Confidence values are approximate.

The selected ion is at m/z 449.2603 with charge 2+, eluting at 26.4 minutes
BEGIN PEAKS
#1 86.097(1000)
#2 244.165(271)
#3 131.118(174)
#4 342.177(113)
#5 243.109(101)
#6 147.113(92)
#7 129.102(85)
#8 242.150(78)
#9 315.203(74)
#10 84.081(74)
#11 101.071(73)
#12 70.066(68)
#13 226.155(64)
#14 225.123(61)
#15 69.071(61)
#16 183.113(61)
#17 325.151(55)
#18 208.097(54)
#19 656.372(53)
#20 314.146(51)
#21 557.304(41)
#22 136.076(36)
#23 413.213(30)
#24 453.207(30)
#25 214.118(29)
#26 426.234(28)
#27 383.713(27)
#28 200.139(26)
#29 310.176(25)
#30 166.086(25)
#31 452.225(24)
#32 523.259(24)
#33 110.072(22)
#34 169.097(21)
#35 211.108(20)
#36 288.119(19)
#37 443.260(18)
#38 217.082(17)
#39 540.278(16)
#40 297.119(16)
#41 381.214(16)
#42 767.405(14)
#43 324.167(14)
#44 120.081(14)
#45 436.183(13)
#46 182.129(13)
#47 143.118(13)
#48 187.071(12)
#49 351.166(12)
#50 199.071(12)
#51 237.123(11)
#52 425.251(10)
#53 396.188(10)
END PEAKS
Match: IQVNQAPK
Conf.: 0.99
Other candidates: none in contention
Calculated mass: 896.5080 Da
Precursor mass error: -2.1 ppm
Bonds covered: 6 of 7
Observed mass: 896.506 Da
Cleavage: one end was not made by the enzyme
Order taken from the database: I1-Q2
Assignments: 70.066 Imm-P; 84.081 Imm-K-NH3; 86.097 Imm-L/I; 101.071 Imm-Q; 129.102 y(1)-H2O; 147.113 y(1); 169.097 int. AP; 214.118 int. VN; 225.123 b(2)-NH3; 226.155 y(2)-H2O; 242.150 b(2); 243.109 int. NQ; 244.165 y(2); 314.146 int. NQA; 315.203 y(3); 342.177 int. QVN; 413.213 int. VNQA; 425.251 y(4)-H2O; 426.234 y(4)-NH3; 443.260 y(4); 540.278 y(5)-NH3; 557.304 y(5); 656.372 y(6); 767.405 y(7)-NH3

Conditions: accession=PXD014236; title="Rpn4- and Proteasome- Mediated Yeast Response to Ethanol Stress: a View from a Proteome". The sample was sourced from Saccharomyces cerevisiae. Sample conditions: medium: YPD. Proteolysis: trypsin. Instrument | Q Exactive HF.